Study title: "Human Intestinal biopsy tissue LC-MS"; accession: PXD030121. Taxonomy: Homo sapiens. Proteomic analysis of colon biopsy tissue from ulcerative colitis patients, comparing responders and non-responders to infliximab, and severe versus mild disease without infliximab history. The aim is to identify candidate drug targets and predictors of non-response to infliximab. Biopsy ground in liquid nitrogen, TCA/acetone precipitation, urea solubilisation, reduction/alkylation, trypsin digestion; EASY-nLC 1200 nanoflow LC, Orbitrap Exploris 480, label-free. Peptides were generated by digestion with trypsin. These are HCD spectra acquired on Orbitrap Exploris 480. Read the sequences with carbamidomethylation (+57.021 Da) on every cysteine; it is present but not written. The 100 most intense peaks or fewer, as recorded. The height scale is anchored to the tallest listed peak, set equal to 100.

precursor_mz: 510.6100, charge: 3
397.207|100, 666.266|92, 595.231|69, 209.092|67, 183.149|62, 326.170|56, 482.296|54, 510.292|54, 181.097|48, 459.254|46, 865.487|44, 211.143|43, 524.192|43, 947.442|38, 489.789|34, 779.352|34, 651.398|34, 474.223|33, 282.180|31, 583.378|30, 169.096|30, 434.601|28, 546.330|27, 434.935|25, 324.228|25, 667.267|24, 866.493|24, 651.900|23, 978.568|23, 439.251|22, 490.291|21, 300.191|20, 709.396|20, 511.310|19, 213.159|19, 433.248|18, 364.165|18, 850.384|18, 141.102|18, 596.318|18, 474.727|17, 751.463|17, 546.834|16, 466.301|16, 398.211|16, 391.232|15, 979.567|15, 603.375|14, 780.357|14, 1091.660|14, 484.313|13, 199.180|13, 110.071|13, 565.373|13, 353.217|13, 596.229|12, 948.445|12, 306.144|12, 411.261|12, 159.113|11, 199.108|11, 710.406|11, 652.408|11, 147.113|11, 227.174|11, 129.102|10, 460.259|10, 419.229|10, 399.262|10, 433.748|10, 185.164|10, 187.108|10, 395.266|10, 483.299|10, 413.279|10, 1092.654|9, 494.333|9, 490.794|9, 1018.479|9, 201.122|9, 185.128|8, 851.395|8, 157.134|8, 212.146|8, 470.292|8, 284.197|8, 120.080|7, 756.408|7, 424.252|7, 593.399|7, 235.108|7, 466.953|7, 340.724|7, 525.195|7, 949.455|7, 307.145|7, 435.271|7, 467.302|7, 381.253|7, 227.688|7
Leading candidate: VSLVLAPALAACGCK
Match confidence: confident, 99%
Not ruled out: none
Modifications: only the fixed ones | Calculated monoisotopic mass: 1528.8106 Da | Precursor error: -1.6 ppm | Explained intensity: 33% | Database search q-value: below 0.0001 | Observed mass: 1528.808 Da | Order not shown by the fragments: V1-S2, G13-C14
Annotated peaks:
- 147.113: y1
- 364.165: y3
- 524.192: y4
- 595.231: y5
- 666.266: y6
- 779.352: y7
- 850.384: y8
- 947.442: y9
- 474.223: y9^2
- 1018.479: y10
- 187.108: b2
- 300.191: b3
- 399.262: b4
- 583.378: b6
- 751.463: b8
- 129.102: y1-18
- 169.096: b2-18
- 282.180: b3-18
- 381.253: b4-18
- 494.333: b5-18
- 565.373: b6-18
- 159.113: a2
- 284.197: internal VLA
- 353.217: internal LAPA
- 424.252: internal PALAA
- 474.727: y9^2 iso1
- 525.195: y4 iso1
- 667.267: y6 iso1
- 780.357: y7 iso1
- 851.395: y8 iso1
- 948.445: y9 iso1
- 949.455: y9 iso2
Looks chimeric with: EPPLLLGVLHPNTK, 3+, precursor 509.97. Ions: y4 459.254, y5 596.318, y6 709.396, y8 865.487, y9 978.568, y10 1091.660